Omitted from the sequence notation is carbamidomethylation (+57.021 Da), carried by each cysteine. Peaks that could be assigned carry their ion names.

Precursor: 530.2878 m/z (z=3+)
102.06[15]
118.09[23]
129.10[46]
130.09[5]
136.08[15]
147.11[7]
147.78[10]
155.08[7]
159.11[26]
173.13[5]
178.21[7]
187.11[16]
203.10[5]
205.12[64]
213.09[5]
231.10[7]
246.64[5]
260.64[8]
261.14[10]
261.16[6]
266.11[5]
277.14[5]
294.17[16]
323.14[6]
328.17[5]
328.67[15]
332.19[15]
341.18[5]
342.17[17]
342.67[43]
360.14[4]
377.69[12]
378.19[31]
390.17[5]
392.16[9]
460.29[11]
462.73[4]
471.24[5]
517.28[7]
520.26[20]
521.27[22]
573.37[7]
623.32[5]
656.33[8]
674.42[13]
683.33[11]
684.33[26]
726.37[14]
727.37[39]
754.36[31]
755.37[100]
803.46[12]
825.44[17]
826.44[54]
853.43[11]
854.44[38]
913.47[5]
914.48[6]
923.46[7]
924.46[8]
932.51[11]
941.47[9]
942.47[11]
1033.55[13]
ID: unknown
Measured neutral mass: 1587.842 Da

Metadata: The sample derives from Borreliella burgdorferi.